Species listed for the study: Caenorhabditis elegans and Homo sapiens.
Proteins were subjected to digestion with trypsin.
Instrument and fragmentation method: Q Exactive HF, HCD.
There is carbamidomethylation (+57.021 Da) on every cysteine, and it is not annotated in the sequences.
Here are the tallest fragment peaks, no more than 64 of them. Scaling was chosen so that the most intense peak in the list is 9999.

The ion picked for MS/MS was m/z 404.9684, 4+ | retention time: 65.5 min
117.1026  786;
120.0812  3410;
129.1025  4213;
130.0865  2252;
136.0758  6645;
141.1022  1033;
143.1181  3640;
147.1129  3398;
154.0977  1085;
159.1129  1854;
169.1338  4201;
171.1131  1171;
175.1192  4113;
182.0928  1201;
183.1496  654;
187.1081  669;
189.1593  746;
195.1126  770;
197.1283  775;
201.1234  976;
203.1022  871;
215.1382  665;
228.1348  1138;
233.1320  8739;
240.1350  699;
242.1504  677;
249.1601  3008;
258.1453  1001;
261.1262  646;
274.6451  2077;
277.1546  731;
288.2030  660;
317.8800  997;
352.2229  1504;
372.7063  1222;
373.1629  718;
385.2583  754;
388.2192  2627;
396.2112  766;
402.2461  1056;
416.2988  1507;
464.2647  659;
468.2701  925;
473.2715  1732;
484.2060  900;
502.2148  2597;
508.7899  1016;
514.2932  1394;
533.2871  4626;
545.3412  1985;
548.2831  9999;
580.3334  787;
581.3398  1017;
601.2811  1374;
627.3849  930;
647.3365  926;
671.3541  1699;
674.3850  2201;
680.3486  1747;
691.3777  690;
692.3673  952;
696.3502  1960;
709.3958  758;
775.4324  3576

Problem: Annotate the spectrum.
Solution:
129.1025	y_1-H2O
130.0865	y_1-NH3
147.1129	y_1
228.1348	int. VAG
240.1350	b_2-H2O
242.1504	int. AGL
258.1453	b_2
388.2192	y_6++
416.2988	y_3
464.2647	y_8-H2O++
473.2715	y_8++
484.2060	b_4-H2O
502.2148	b_4
508.7899	y_9++
545.3412	y_4
601.2811	b_5
671.3541	y_12-H2O++
674.3850	y_5
775.4324	y_6

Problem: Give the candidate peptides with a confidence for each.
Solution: KEDEVAGLTEEIRK (prob. 99%)